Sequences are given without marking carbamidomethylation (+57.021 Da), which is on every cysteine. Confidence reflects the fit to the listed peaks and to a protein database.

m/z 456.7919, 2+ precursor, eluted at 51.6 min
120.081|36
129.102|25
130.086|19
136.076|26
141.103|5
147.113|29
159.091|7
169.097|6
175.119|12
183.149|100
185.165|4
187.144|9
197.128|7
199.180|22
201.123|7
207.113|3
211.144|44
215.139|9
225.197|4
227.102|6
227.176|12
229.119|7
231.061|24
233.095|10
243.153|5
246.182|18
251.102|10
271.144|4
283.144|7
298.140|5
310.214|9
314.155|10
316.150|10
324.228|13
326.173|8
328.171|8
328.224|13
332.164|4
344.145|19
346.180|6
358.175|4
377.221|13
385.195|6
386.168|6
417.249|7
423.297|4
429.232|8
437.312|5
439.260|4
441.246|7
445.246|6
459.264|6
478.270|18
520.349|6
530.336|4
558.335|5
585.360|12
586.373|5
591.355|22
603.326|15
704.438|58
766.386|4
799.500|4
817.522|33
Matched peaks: 147.113 (y1 +K); 585.360 (y5); 799.500 (y7 +TI); 215.139 (b2 +IT); 328.224 (b3 +I); 129.102 (y1-H2O); 130.086 (y1-NH3); 197.128 (b2-H2O); 310.214 (b3-H2O); 187.144 (a2)
Candidate peptides:
1. ITIPEVLK	0.60
2. ITIPEVIK	0.30
The I/L forms fit the peaks equally well.
Observed mass: 911.569 Da

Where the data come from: Sample details: organism: Metallosphaera javensis; material: whole cells; treatment: none (host monoculture). Digestion enzyme: trypsin. Recorded with HCD fragmentation (instrument: Orbitrap Exploris 480).